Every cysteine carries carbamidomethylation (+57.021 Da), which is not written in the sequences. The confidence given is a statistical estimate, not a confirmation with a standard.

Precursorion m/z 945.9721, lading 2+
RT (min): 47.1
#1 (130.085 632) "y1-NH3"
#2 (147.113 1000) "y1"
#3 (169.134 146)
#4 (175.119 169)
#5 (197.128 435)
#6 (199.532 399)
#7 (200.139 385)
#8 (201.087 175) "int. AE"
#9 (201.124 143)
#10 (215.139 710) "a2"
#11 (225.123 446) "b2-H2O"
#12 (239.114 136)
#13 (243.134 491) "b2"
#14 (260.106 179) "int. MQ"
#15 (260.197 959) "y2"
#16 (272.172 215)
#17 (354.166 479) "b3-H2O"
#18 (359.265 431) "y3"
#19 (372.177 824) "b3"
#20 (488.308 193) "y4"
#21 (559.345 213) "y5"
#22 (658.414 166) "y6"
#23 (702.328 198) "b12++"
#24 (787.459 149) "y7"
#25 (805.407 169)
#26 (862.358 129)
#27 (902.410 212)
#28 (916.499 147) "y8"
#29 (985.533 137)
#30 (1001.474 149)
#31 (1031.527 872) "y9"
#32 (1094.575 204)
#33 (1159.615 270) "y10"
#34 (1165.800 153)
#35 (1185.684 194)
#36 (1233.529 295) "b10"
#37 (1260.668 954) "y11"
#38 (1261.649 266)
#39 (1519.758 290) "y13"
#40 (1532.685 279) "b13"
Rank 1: ELEMQTKDEEVAEVLK [99%]
Modifications: none; Chemical formula: C80H135N19O31S; Calculated mass: 1889.9292 Da

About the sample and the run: Sampled organism(s): Schistosoma mansoni. Recorded for this sample: material: esophageal fragment; time: adult, 45 days after mouse infection. Proteolysis: trypsin.